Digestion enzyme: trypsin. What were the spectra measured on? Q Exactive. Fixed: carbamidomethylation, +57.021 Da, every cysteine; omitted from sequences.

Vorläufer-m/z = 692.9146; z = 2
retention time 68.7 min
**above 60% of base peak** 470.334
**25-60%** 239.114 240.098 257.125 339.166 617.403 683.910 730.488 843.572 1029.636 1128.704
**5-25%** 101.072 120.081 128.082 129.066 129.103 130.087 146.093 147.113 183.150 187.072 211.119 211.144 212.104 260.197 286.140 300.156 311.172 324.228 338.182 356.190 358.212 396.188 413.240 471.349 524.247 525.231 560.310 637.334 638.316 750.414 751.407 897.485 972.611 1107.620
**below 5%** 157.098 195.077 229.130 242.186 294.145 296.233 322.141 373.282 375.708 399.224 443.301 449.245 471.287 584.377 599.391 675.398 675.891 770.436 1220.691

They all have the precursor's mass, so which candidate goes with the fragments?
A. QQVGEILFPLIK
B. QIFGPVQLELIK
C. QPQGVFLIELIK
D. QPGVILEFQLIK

QQVGEILFPLIK (A). Match counts for b and y ions: 12 for A, 4 for B, 4 for C and 3 for D.

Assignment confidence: 0.99
Ions assigned: 101.072 -> a1; 120.081 -> imm F; 129.103 -> y1-H2O; 130.087 -> y1-NH3; 147.113 -> y1; 157.098 -> int. VG; 183.150 -> int. PL-CO; 187.072 -> int. GE; 211.144 -> int. PL; 229.130 -> a2; 239.114 -> b2-H2O; 240.098 -> b2-NH3; 242.186 -> y2-H2O; 257.125 -> b2; 260.197 -> y2; 286.140 -> int. VGE; 300.156 -> int. GEI; 324.228 -> int. PLI; 338.182 -> b3-H2O; 339.166 -> b3-NH3; 356.190 -> b3; 358.212 -> int. LFP; 373.282 -> y3; 396.188 -> b4-NH3; 399.224 -> int. VGEI; 413.240 -> int. GEIL; 470.334 -> y4; 524.247 -> b5-H2O; 525.231 -> b5-NH3; 617.403 -> y5; 637.334 -> b6-H2O; 638.316 -> b6-NH3; 683.910 -> precursor-H2O^2; 730.488 -> y6; 750.414 -> b7-H2O; 751.407 -> b7-NH3; 843.572 -> y7; 897.485 -> b8-H2O; 972.611 -> y8; 1029.636 -> y9; 1107.620 -> b10-H2O; 1128.704 -> y10